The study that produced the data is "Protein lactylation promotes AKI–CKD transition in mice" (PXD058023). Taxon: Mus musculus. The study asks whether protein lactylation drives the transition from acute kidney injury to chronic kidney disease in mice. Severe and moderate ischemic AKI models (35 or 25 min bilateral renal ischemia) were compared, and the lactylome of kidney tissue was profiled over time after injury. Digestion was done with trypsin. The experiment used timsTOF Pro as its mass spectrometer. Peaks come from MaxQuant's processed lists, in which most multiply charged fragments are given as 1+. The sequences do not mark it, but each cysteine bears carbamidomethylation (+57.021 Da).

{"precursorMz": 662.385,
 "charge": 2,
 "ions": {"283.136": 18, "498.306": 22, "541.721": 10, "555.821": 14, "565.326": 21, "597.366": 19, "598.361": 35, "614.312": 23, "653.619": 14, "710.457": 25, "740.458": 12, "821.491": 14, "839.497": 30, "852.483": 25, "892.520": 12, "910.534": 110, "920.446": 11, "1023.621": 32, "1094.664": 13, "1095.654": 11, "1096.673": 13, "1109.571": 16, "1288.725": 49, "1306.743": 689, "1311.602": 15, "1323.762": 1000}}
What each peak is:
498.306: y3
597.366: y4
710.457: y5
839.497: y6
910.534: y7
1023.621: y8
1094.664: y9
598.361: y10 2+
614.312: b6
821.491: y6-H2O
892.520: y7-H2O
283.136: b3-H2O
1323.762: precursor
Rank 1: QTALAELVK[+86.0368]HK [high]
Mods: hydroxyisobutyrylation on K9; Molecular formula: C59H102N16O18; Calculated mass: 1322.7558 Da; Intensity explained: 60%; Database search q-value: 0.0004; Protein match: Albumin (Alb, P07724); Species: Mus musculus; Order not shown by the fragments: K9-K11